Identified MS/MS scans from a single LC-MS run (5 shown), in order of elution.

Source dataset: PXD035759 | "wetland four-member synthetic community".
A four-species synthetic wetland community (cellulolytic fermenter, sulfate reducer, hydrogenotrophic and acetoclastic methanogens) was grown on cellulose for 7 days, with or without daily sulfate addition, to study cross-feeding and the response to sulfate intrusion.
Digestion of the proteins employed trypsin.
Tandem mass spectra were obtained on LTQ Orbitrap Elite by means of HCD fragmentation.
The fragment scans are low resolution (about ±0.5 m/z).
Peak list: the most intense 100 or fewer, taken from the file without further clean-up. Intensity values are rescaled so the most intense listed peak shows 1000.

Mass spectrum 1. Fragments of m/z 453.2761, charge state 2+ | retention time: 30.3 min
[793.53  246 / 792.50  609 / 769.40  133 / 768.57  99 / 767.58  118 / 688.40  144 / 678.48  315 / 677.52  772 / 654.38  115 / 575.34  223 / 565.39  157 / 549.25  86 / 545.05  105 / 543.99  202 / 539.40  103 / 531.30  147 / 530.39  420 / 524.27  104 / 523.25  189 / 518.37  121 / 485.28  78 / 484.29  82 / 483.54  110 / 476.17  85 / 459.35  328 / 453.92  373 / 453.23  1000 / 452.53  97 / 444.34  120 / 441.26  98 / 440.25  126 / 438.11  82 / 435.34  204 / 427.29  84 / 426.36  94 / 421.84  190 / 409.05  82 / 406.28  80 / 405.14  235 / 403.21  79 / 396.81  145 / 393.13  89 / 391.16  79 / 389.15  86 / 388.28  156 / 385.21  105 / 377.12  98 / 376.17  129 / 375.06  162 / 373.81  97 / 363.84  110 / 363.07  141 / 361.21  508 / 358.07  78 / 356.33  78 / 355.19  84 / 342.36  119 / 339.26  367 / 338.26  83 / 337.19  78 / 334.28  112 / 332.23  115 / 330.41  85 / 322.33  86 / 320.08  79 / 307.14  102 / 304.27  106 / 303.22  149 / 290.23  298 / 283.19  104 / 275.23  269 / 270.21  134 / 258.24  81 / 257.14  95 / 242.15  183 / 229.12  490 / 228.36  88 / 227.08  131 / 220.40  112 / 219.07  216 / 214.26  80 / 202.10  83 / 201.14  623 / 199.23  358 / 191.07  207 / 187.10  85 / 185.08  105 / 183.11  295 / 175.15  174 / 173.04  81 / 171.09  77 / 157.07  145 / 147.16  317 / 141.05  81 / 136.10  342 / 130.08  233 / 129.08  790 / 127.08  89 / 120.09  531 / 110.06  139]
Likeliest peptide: LDFAALKK [very high]
Modifications: none; Elemental formula: C43H72N10O11; Cleavages seen: 7 of 7; Measured neutral mass: 904.538 Da; Peptide ends: one end was not made by the enzyme
Fragment ions:
mz,ion
147.16,y_1 +K
275.23,y_2 +K
388.28,y_3 +L
459.35,y_4 +A
530.39,y_5 +A
677.52,y_6 +F
339.26,y_6 2+
792.50,y_7 +D
229.12,b_2 +LD
376.17,b_3 +F
518.37,b_5 +AA
129.08,y_1-H2O
201.14,a_2
444.34,p-H2O 2+
120.09,imm(F)
531.30,y_5 13C
678.48,y_6 13C
793.53,y_7 13C

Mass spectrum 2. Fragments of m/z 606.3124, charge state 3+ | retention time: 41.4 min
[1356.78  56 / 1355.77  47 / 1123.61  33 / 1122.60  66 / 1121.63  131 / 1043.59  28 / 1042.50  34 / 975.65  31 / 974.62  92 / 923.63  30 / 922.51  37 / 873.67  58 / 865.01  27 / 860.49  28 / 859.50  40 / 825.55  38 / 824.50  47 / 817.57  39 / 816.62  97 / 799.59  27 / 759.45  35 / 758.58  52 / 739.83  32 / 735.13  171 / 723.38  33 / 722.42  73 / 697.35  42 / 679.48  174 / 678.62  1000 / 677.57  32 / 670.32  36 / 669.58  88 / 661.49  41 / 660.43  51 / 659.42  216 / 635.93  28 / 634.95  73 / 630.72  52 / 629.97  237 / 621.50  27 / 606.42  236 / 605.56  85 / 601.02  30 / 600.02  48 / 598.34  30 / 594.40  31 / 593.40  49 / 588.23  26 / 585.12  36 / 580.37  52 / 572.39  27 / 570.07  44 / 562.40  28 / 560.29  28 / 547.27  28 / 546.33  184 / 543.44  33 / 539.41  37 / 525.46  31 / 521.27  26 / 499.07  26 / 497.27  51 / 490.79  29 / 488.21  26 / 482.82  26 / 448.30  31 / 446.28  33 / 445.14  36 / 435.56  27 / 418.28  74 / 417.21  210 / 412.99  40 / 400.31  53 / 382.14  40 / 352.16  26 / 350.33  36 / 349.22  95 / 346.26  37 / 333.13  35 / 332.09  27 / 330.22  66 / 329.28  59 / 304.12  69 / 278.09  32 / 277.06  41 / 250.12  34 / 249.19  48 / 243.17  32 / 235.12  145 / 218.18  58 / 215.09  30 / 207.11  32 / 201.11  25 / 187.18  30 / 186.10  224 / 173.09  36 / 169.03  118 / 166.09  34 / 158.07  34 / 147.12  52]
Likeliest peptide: ANYIPHFDTVIEAQAK [very high]
Modifications: none; Elemental formula: C83H125N21O25; Cleavages seen: 14 of 15; Measured neutral mass: 1815.915 Da; Peptide ends: one end was not made by the enzyme
Fragment ions:
mz,ion
147.12,y_1 +K
218.18,y_2 +A
346.26,y_3 +Q
417.21,y_4 +A
546.33,y_5 +E
659.42,y_6 +I
859.50,y_8 +TV
974.62,y_9 +D
1121.63,y_10 +F
629.97,y_11 2+ +H
1355.77,y_12 +P
678.62,y_12 2+
735.13,y_13 2+ +I
816.62,y_14 2+ +Y
873.67,y_15 2+ +N
186.10,b_2 +AN
349.22,b_3 +Y
400.31,y_4-NH3
669.58,y_12-H2O 2+
169.03,b_2-NH3
418.28,y_4 13C
547.27,y_5 13C
660.43,y_6 13C
860.49,y_8 13C
975.65,y_9 13C
1122.60,y_10 13C

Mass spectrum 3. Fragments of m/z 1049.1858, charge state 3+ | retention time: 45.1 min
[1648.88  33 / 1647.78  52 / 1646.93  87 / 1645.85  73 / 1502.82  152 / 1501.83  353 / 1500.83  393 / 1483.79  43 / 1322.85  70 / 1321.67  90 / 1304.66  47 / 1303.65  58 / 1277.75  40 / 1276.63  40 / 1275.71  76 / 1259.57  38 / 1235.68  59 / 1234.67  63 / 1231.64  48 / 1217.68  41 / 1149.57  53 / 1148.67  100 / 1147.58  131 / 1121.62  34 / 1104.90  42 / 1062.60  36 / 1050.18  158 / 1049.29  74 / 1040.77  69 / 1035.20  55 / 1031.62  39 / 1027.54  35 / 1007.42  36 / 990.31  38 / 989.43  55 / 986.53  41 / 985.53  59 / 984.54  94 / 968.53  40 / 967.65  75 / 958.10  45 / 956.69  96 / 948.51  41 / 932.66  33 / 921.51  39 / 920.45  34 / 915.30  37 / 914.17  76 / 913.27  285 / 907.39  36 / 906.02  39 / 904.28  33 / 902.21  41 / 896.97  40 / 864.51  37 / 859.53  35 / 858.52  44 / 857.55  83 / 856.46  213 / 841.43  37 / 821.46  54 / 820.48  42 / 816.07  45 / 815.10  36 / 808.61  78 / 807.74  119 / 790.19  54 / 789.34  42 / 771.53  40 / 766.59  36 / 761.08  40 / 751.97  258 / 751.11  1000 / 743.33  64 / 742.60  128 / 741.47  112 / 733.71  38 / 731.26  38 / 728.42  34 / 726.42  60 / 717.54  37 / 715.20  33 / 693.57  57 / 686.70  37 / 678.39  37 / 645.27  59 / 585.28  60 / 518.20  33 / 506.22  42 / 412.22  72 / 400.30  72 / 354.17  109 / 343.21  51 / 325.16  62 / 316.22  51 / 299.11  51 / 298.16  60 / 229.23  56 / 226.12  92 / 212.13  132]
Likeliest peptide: DLSVSGTM[+15.9949]LSGGISPNIPQQYQN[+0.9840]GVNAGPVK [high]
Modifications: oxidation on M8 and deamidation on N23; Elemental formula: C134H217N37O48S; Cleavages seen: 17 of 30; Measured neutral mass: 3144.536 Da
Fragment ions:
mz,ion
400.30,y_4
585.28,y_6 +NA
741.47,y_8 +GV
856.46,y_9 +N[+0.9840]
984.54,y_10 +Q
1147.58,y_11 +Y
1275.71,y_12 +Q
1500.83,y_14 +PQ
751.11,y_14 2+
807.74,y_15 2+ +I
864.51,y_16 2+ +N
913.27,y_17 2+ +P
956.69,y_18 2+ +S
316.22,b_3 +DLS
920.45,b_9
1007.42,b_10 +S
1121.62,b_12 +GG
1234.67,b_13 +I
1321.67,b_14 +S
1645.85,b_17 +PNI
1231.64,b_24 2+
1483.79,y_14-NH3
212.13,b_2-NH3
298.16,b_3-H2O
789.34,b_8-H2O
1303.65,b_14-H2O
857.55,y_9 13C
985.53,y_10 13C
1148.67,y_11 13C
1235.68,b_13 13C
1276.63,y_12 13C
1304.66,b_14-H2O 13C
1501.83,y_14 13C
1646.93,b_17 13C

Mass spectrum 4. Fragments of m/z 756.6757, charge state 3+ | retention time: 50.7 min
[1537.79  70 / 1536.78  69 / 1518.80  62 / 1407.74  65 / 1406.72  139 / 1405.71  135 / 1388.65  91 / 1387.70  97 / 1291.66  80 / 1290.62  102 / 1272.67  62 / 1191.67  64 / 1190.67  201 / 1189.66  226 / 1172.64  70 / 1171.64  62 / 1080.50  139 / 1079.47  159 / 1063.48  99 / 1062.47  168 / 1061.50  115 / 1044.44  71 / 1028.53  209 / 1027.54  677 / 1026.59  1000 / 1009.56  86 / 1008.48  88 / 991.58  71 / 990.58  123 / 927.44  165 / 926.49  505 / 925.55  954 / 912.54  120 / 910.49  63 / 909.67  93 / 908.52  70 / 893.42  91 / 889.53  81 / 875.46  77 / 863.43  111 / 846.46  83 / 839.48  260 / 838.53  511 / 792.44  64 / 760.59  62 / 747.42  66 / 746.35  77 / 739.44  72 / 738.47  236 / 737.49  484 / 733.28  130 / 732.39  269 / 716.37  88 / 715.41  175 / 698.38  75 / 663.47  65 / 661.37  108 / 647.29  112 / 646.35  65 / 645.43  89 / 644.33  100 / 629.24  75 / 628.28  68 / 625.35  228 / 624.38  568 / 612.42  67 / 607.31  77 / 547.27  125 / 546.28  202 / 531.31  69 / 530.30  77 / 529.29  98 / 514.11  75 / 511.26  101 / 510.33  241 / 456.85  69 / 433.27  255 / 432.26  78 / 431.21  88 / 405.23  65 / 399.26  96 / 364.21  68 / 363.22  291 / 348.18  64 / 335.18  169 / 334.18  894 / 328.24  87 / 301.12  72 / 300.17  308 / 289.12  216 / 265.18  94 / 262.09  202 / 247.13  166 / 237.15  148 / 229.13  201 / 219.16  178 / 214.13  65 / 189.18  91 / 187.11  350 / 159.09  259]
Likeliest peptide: DAFVNNAMDTYTSTLNFTDK [very high]
Modifications: none; Elemental formula: C98H146N24O36S; Cleavages seen: 16 of 19; Measured neutral mass: 2267.005 Da; Peptide ends: one end was not made by the enzyme
Fragment ions:
mz,ion
262.09,y_2 +DK
363.22,y_3 +T
510.33,y_4 +F
624.38,y_5 +N
737.49,y_6 +L
838.53,y_7 +T
925.55,y_8 +S
1026.59,y_9 +T
1189.66,y_10 +Y
1290.62,y_11 +T
1405.71,y_12 +D
1536.78,y_13 +M
187.11,b_2 +DA
334.18,b_3 +F
433.27,b_4 +V
661.37,b_6 +NN
732.39,b_7 +A
863.43,b_8 +M
1079.47,b_10 +DT
607.31,y_5-NH3
908.52,y_8-NH3
1008.48,y_9-H2O
1171.64,y_10-H2O
1172.64,y_10-NH3
1272.67,y_11-H2O
1387.70,y_12-H2O
1518.80,y_13-H2O
909.67,y_16-H2O 2+
529.29,b_5-H2O
644.33,b_6-NH3
715.41,b_7-NH3
846.46,b_8-NH3
1062.47,b_10-NH3
663.47,b_12-H2O 2+
159.09,a_2
405.23,a_4
1061.50,b_19 2+ or b_10-H2O
364.21,y_3 13C
511.26,y_4 13C
625.35,y_5 13C
716.37,b_7-NH3 13C
733.28,b_7 13C
738.47,y_6 13C
839.48,y_7 13C
926.49,y_8 13C
1027.54,y_9 13C
1063.48,b_10-NH3 13C
1190.67,y_10 13C
1291.66,y_11 13C
1388.65,y_12-H2O 13C
1406.72,y_12 13C
1537.79,y_13 13C

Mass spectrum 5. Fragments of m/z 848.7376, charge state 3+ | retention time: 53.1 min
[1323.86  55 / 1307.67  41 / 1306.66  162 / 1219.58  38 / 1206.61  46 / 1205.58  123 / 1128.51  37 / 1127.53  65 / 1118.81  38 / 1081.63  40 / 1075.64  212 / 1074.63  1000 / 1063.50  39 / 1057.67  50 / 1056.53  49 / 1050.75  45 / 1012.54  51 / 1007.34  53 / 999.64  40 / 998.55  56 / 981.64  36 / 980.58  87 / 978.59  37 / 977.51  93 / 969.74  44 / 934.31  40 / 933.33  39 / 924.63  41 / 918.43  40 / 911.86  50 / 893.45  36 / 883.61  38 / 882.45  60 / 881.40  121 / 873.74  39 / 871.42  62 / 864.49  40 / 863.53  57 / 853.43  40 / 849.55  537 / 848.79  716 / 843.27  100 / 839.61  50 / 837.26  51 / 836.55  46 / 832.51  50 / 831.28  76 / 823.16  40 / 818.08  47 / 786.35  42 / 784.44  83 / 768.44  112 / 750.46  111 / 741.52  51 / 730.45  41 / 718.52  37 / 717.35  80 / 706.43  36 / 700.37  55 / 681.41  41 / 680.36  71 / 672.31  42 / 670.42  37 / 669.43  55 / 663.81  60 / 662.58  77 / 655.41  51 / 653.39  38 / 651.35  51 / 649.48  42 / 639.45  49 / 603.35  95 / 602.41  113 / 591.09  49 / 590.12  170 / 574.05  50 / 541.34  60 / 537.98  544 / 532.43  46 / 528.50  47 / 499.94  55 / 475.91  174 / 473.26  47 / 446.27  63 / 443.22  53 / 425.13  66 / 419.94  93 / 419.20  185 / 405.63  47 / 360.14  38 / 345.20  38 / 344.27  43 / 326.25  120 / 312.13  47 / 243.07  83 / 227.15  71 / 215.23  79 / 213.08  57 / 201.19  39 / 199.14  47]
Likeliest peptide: RASGDNVHIIDFSSYTTPGTDYK [very high]
Modifications: none; Elemental formula: C111H166N30O39; Cleavages seen: 9 of 22; Measured neutral mass: 2543.191 Da; Peptide ends: one end was not made by the enzyme
Fragment ions:
mz,ion
425.13,y_3 +DYK
680.36,y_6 +PGT
1219.58,y_11
700.37,b_7
837.26,b_8 +H
419.20,b_8 2+
475.91,b_9 2+ +I
1063.50,b_10 +I
590.12,b_11 2+ +D
750.46,b_14 2+ +FSS
681.41,y_6 13C